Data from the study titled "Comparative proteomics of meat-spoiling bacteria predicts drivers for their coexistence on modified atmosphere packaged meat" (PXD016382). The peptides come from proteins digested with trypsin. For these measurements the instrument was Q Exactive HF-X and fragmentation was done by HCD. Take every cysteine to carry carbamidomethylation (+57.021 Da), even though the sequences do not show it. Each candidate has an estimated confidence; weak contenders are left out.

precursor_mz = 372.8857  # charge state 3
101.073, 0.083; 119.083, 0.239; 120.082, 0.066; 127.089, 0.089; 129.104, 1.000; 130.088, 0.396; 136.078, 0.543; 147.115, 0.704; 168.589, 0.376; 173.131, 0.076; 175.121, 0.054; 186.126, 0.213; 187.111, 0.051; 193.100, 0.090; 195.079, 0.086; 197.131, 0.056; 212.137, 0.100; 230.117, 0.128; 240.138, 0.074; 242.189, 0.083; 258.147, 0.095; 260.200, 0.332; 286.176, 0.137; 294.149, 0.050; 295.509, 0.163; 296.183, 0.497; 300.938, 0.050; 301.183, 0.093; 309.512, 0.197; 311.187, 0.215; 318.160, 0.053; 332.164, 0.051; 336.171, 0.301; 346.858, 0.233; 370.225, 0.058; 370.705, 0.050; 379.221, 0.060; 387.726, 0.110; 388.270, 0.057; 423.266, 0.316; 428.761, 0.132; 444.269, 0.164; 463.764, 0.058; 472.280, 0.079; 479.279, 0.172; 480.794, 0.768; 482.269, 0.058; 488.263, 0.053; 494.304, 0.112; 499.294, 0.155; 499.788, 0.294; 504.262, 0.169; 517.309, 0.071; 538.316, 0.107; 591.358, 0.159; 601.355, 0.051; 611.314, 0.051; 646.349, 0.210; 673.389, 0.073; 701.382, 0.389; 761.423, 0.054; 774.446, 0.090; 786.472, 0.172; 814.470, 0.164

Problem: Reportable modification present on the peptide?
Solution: No modification to report.

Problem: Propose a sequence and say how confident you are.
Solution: TQLKEELQK
Confidence: firm, 98%

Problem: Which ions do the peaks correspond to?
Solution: 147.115 -> y1, 517.309 -> y4, 646.349 -> y5, 774.446 -> y6, 387.726 -> y6 2+, 444.269 -> y7 2+, 230.117 -> b2, 129.104 -> y1-H2O, 130.088 -> y1-NH3, 258.147 -> y2-NH3, 499.294 -> y4-H2O, 499.788 -> y8-NH3 2+, 101.073 -> imm Q

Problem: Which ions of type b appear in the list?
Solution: b2.